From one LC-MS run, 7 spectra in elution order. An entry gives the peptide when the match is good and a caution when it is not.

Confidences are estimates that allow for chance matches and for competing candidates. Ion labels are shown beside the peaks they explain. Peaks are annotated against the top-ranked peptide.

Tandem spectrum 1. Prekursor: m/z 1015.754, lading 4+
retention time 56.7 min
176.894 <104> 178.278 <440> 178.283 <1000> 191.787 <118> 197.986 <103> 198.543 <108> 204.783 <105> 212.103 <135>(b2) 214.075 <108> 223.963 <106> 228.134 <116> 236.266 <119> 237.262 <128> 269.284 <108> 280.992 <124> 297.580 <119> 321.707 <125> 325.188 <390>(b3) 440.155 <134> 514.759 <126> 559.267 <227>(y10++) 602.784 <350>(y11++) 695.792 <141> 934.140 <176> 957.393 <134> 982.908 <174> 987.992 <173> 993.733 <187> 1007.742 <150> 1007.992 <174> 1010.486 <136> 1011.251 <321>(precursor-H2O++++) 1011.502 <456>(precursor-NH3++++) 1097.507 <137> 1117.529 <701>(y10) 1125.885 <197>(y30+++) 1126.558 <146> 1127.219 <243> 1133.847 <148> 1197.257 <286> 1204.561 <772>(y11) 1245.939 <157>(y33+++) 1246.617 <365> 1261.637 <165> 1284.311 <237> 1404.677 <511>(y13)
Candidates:
* NPLFNVM(ox)VTTENPDKEQLTLQNLSISPYEAHQGTSK (confidence 60%)

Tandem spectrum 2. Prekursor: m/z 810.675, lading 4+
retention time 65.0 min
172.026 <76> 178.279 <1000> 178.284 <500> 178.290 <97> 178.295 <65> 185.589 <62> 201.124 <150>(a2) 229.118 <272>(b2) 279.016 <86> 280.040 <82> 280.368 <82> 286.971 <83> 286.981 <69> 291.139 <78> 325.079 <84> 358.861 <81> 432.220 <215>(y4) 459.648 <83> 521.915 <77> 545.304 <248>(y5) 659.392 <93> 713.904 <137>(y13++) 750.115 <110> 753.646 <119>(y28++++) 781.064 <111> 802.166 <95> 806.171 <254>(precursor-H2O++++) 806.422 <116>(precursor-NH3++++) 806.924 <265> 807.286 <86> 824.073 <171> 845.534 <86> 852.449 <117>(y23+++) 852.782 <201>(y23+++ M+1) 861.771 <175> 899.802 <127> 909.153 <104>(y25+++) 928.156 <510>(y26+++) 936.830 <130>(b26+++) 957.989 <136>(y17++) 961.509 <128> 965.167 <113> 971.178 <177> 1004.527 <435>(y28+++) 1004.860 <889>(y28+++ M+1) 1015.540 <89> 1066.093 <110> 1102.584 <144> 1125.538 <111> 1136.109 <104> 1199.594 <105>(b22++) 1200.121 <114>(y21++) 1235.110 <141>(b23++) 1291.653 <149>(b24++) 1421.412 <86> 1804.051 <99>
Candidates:
* VETQGGIGVENKLTEEEIREADAIIIAADR (confidence 90%)
Elemental formula: C137H231N39O51; Monoisotopic mass: 3238.6681 Da

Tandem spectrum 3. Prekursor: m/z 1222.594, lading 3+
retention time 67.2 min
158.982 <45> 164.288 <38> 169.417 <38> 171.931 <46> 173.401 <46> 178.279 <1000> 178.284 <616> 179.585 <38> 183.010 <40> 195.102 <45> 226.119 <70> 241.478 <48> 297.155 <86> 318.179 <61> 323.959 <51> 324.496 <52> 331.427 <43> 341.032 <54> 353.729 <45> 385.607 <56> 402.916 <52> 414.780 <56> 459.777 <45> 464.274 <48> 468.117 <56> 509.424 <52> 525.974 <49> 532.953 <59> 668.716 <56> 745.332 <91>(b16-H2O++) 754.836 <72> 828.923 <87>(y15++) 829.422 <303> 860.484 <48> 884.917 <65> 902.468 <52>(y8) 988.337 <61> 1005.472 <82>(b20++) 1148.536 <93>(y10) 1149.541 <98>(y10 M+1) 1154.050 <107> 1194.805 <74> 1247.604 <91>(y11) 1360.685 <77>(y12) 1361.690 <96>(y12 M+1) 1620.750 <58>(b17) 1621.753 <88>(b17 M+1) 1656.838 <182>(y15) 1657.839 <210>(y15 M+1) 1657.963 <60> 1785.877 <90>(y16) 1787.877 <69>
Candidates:
* SSYGGIVHDTSSSGATLFIEPQAIVDMNNSLQQAK (confidence 60%)

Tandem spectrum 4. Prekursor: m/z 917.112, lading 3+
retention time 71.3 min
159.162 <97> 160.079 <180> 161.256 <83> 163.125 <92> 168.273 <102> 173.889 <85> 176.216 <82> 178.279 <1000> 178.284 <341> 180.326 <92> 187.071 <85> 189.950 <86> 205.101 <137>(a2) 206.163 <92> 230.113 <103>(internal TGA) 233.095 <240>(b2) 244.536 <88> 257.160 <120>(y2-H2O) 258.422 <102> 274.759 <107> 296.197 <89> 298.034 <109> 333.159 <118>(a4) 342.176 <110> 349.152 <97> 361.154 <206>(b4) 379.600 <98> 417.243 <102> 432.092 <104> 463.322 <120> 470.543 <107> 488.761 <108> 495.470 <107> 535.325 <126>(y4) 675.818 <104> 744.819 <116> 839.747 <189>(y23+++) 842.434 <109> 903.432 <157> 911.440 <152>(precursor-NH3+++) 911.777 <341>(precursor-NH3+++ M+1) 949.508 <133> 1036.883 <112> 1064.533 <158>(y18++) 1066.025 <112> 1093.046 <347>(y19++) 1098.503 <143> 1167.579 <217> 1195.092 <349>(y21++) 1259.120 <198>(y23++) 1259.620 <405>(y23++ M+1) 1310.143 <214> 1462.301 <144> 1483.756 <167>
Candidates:
* MTGAGFGGC[+71.0371]TISIVKDEFVDDFIQK (confidence 60%)

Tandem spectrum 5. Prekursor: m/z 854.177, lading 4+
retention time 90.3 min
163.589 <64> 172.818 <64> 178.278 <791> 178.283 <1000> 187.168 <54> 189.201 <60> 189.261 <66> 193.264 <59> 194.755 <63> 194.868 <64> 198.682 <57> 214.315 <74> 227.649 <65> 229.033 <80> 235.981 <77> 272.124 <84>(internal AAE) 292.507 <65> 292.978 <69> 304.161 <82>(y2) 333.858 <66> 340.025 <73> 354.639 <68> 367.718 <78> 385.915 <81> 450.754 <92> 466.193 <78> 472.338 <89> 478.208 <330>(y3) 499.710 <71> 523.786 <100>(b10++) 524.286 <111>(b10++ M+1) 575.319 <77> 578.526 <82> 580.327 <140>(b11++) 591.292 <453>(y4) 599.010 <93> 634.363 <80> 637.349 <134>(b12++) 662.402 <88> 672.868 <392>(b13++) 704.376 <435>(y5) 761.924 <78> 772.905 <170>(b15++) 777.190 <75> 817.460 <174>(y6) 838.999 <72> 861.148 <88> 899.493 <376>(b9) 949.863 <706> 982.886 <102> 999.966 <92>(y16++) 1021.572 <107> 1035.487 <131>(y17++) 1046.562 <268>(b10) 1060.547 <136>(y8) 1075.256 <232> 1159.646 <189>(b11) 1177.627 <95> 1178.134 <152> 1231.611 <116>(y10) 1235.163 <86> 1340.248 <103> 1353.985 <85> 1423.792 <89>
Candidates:
* RGLAATISEFINAAEYIM[+15.9949]SQGNDQIILC[+71.0371]ER (confidence 90%)

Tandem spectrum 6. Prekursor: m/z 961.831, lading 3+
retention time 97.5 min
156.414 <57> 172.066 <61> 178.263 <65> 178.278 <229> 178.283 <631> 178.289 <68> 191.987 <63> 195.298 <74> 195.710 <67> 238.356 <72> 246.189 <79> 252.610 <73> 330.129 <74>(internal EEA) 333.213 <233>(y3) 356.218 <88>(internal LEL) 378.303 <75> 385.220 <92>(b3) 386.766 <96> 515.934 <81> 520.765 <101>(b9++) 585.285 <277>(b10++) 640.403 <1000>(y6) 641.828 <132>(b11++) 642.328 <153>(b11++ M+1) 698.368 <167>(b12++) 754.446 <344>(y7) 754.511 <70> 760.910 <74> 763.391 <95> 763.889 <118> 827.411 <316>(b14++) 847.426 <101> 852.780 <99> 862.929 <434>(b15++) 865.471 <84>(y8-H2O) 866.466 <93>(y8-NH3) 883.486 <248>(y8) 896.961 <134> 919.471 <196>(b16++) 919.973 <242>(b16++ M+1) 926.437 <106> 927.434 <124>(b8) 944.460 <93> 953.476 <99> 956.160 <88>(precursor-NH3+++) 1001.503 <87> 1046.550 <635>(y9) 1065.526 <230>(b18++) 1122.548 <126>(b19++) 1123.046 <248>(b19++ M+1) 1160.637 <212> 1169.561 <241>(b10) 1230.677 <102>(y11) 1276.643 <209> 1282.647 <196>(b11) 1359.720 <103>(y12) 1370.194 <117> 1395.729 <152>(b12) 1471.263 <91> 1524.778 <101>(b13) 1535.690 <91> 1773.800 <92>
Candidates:
* RIDPC[+71.0371]GDVLELLEEALYENPPLSVK (confidence 90%)

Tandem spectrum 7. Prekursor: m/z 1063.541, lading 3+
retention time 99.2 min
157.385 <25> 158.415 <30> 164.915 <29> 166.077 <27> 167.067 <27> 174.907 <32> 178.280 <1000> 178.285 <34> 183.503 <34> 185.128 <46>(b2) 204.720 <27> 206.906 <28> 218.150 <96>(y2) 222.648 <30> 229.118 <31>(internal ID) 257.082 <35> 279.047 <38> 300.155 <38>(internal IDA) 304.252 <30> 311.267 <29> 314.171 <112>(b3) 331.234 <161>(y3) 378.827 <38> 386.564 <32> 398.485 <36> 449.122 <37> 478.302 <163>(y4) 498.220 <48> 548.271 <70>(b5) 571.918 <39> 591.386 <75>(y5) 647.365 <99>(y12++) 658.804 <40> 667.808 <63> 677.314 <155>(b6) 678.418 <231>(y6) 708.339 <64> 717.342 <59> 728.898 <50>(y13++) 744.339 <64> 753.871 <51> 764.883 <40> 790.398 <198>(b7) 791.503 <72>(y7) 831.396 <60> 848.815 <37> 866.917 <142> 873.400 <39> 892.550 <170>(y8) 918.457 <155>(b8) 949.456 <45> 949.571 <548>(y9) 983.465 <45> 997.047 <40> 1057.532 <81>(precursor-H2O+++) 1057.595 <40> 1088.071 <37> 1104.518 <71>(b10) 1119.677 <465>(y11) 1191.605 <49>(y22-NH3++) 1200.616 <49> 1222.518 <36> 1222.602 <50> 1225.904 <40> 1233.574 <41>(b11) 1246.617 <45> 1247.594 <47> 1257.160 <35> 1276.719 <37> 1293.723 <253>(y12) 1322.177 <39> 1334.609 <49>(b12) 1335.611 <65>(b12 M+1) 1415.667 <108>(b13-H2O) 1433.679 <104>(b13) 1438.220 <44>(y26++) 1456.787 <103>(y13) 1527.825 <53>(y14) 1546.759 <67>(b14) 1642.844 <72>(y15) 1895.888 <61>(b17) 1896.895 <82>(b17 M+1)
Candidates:
* ALEYAELQGEETVIDAYC[+71.0371]GIGTISLFLAK (confidence 90%)

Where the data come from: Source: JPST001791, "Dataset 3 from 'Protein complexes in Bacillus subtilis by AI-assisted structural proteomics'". The sample material stems from Bacillus subtilis subsp. subtilis str. 168. The proteins were cleaved with trypsin. The peptides were measured on Orbitrap Fusion Lumos.